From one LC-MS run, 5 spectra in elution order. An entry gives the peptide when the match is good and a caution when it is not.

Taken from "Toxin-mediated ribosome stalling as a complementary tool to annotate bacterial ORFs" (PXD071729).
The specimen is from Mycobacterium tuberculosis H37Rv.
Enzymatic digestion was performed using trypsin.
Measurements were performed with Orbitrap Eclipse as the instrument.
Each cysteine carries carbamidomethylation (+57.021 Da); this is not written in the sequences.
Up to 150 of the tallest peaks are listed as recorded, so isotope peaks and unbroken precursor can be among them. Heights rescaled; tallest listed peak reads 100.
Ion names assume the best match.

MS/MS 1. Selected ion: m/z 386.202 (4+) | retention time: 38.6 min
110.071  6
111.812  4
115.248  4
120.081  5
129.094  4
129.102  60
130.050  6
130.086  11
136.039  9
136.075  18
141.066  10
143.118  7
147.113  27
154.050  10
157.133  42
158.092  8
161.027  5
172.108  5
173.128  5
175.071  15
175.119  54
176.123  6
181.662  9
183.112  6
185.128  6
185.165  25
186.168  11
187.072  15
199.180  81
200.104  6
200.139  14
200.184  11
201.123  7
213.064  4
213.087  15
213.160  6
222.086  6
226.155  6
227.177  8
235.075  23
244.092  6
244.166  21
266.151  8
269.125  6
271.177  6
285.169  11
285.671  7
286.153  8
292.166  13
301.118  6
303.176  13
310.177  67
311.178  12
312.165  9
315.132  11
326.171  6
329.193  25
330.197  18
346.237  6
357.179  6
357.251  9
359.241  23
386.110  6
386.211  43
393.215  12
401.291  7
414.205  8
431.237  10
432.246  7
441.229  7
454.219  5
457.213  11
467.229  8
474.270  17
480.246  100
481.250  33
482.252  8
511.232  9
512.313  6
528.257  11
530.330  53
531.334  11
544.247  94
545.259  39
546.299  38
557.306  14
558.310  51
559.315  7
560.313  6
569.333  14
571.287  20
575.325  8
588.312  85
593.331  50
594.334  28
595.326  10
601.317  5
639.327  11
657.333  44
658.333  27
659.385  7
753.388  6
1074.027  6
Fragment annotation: no ion series assigned
Shortlist: unidentified

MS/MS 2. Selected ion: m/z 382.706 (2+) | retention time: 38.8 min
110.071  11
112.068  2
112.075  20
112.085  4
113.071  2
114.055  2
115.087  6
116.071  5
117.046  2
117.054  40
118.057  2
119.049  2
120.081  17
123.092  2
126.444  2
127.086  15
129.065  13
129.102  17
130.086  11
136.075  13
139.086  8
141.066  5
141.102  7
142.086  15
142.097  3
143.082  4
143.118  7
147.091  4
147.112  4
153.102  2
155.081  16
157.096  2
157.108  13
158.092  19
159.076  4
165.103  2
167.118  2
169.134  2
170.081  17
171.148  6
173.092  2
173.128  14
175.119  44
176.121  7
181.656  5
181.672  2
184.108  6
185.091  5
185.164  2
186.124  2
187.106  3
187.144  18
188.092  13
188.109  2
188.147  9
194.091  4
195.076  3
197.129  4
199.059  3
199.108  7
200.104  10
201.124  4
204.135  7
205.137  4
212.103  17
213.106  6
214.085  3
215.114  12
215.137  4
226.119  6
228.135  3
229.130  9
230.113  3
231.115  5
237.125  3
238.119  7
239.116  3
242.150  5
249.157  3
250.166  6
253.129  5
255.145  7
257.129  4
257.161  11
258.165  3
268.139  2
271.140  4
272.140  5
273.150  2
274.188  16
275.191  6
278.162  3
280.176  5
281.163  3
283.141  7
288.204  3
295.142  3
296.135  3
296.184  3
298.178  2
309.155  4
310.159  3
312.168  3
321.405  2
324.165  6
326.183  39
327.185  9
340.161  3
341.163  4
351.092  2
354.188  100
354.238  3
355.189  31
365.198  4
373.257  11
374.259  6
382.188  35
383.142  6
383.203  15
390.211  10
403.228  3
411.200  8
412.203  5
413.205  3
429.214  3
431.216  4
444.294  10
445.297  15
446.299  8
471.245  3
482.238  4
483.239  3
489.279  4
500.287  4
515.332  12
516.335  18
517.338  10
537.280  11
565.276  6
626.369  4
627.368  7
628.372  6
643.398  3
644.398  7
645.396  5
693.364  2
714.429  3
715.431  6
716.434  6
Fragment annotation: no ion series assigned
Shortlist: not identified
A peptide near this m/z would explain some peaks: GAAGTAAQAAVVR (3+, m/z 381.55): b2 129.065, y1 175.119, b3 200.104, y2 274.188, y3 373.257, y4 444.294, y5 515.332, y7 714.429

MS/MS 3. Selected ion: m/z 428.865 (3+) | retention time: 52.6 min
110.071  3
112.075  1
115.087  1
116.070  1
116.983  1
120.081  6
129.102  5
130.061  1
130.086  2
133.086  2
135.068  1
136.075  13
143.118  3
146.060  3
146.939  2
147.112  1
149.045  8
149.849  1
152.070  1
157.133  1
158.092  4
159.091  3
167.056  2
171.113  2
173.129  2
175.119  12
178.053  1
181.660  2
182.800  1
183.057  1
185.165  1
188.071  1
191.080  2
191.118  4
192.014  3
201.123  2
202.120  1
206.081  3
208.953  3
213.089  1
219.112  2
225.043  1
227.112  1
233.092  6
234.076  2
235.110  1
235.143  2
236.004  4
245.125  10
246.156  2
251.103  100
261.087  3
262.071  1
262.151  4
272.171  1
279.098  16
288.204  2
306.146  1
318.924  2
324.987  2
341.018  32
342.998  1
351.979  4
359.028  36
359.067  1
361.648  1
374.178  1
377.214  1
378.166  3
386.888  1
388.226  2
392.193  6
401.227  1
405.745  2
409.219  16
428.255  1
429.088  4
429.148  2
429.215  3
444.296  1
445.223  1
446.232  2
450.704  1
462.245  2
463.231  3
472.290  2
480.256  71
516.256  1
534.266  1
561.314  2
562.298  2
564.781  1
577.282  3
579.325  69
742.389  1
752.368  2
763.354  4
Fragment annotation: [(175.119, "y1 +R"), (246.156, "y2 +A"), (446.232, "y4 +AE"), (577.282, "y5 +M"), (763.354, "y6 +W"), (450.704, "y7++ +H"), (158.092, "y1-NH3"), (171.113, "a2"), (110.071, "imm. H"), (159.091, "imm. W")]
Shortlist: {"TPDAHWMAEAR": 0.50}
Probable co-eluting peptide: DYVAFSR (2+, m/z 429.21): y2 262.151, b2 279.098, b3 378.166, y3 409.219, y4 480.256, y5 579.325, y6 742.389

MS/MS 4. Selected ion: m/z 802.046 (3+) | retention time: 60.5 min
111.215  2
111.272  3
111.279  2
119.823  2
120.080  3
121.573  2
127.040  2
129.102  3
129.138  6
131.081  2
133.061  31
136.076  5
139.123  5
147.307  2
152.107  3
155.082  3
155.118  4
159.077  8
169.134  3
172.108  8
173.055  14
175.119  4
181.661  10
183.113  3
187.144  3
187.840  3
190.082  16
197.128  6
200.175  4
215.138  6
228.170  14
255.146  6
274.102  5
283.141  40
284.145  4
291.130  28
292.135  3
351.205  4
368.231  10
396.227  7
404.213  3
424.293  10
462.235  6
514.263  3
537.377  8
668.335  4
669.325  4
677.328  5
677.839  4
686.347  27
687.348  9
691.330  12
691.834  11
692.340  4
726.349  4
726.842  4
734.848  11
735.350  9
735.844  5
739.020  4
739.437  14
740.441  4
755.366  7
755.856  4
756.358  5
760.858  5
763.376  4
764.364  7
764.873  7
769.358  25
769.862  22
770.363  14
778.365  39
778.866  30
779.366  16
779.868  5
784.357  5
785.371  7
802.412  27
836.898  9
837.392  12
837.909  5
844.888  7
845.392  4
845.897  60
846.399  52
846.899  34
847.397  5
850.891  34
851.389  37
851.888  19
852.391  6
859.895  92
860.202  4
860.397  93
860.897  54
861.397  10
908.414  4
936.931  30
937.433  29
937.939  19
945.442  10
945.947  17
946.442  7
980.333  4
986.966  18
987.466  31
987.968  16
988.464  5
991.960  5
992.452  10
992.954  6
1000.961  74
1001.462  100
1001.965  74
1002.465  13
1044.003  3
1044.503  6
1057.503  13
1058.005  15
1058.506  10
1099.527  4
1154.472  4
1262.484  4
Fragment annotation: no ion series assigned
Shortlist: no confident match

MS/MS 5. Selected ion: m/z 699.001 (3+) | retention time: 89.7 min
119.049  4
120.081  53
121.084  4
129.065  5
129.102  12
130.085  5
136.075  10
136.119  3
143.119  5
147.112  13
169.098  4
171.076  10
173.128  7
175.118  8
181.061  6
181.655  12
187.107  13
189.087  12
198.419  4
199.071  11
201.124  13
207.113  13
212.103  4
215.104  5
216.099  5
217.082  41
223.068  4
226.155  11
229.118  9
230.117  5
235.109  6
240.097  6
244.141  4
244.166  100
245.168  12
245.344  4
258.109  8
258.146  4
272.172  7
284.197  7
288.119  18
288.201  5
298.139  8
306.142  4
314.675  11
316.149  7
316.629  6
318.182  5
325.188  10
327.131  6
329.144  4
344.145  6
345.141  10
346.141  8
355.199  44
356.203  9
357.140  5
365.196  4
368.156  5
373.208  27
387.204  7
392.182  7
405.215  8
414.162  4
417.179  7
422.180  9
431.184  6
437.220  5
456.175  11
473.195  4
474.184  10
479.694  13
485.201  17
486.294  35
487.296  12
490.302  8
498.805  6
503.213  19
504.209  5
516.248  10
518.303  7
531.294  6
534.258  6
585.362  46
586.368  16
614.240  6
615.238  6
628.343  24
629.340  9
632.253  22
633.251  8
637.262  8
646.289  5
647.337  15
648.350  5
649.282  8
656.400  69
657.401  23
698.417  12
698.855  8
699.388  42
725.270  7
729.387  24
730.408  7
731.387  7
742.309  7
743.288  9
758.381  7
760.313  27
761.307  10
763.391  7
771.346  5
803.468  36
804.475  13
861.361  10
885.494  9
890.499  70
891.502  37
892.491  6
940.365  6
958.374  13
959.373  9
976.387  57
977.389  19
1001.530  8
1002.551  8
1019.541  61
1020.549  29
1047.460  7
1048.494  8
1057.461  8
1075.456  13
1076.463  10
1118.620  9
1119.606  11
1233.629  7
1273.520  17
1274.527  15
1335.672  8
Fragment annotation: no ion series assigned
Shortlist: no reliable match
A peptide near this m/z would explain some peaks: TDASQEQTDVESFAVLEPK (3+, m/z 698.67): y1 147.112, b2 217.082, y2 244.166, b3 288.119, y3 373.208, y4 486.294, b5 503.213, y5 585.362, b6 632.253, y6 656.400, b7 760.313, y7 803.468, b8 861.361, y8 890.499, b9 976.387, y9 1019.541, b10 1075.456, y11 1233.629